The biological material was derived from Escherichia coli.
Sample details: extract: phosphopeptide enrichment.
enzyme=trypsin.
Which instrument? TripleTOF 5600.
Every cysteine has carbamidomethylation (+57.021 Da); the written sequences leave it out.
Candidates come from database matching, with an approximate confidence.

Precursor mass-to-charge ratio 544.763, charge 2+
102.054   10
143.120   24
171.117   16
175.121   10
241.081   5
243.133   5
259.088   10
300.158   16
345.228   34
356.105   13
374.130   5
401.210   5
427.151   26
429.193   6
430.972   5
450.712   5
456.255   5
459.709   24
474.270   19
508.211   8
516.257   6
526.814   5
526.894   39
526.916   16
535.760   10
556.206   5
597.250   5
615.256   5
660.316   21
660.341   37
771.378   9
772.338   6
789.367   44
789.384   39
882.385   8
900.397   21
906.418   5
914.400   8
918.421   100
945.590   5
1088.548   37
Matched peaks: y1 (175.121) | y3 (345.228) | y4 (474.270) | y6 (660.341) | y7 (789.367) | y8 (918.421) | y8++ (459.709) | y9++ (516.257) | b2 (171.117) | b3 (300.158) | b4 (429.193) | b6 (615.256) | b9 (914.400) | y4-H2O (456.255) | y7-H2O (771.378) | y7-NH3 (772.338) | y8-H2O (900.397) | y8-H2O++ (450.712) | b6-H2O (597.250) | a2 (143.120) | precursor-H2O++ (535.760) | internal LE (243.133) | E immonium (102.054)
What it could be:
  GLEEDAEGLR - 99%
Modifications: none
Chemical formula: C44H73N13O19
Theoretical neutral mass: 1087.5146 Da
Explained intensity: 62%
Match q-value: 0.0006
Protein match: Aspartate aminotransferase (aspC, P00509)
Residues: 220-229
Species: Escherichia coli
Residues the ladder does not order: D5-A6, G8-L9